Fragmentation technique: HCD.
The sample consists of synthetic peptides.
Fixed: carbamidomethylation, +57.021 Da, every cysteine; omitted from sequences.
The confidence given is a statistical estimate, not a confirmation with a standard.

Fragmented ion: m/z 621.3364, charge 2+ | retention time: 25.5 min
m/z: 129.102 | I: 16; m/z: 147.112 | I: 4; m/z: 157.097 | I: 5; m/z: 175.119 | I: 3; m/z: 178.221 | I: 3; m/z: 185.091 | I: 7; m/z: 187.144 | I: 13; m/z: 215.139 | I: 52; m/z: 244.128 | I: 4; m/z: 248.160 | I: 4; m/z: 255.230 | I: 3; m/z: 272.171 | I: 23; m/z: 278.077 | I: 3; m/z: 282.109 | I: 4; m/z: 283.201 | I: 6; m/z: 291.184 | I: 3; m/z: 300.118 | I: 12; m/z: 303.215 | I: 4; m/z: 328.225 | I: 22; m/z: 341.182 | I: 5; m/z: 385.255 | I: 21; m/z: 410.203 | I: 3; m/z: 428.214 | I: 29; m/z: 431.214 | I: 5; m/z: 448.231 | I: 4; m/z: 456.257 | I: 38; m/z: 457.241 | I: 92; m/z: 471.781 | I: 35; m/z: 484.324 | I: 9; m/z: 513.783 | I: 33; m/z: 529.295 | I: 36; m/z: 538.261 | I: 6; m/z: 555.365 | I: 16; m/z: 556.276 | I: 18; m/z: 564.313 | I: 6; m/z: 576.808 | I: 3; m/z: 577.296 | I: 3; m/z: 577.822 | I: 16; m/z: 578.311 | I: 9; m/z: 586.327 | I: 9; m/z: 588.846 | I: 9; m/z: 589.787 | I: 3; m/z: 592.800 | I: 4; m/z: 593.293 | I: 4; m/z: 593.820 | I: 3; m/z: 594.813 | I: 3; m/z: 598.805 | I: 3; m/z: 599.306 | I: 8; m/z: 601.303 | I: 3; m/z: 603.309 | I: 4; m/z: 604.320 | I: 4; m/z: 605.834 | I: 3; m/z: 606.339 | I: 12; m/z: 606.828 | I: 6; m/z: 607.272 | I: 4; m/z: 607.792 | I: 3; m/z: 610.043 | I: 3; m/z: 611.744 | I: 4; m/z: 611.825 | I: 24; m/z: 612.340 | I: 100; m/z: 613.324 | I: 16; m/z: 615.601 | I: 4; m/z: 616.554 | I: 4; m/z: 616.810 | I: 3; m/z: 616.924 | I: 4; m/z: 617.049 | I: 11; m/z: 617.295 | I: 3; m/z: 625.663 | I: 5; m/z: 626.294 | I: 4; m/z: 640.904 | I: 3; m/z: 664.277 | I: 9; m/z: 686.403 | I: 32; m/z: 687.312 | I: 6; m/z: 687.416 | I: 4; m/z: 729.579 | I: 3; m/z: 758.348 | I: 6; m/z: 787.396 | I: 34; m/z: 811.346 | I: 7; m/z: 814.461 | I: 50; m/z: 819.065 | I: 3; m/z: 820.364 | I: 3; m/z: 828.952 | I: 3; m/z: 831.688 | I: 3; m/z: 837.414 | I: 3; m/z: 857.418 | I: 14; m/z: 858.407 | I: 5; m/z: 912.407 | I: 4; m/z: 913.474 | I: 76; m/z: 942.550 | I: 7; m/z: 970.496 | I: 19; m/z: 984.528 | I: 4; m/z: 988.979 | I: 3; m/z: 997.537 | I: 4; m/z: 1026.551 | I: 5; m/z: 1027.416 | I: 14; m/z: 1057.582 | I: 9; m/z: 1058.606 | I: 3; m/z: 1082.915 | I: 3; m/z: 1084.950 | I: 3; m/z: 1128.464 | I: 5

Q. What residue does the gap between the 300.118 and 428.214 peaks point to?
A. For a gap of 128.096, the match is lysine (K), with residue mass 128.095.

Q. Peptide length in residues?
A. Length: 11 residues.

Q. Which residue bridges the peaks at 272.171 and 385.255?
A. The observed gap, 113.084, agrees with the residue mass of leucine or isoleucine (L/I), 113.084.

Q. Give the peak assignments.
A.
175.119: y1
272.171: y2
385.255: y3
484.324: y4
555.365: y5
686.403: y6
814.461: y7
942.550: y8
471.781: y8^2+
1057.582: y9
529.295: y9^2+
577.822: y10^2+
185.091: b2
300.118: b3
428.214: b4
556.276: b5
687.312: b6
758.348: b7
857.418: b8
970.496: b9
282.109: b3-H2O
410.203: b4-H2O
538.261: b5-H2O
157.097: a2
244.128: int(DK)
341.182: int(PDK)

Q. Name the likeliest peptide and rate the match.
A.
1. SPDKQMAVLPR, 0.99

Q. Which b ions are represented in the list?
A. b2, b3, b4, b5, b6, b7, b8 and b9.

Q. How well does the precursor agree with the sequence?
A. Calculation gives m/z 621.3372, hence an error of -1.2 ppm.

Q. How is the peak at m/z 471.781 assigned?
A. The signal at m/z 471.781 corresponds to y8^2+, namely the last 8 residues (KQMAVLPR), charge 2+.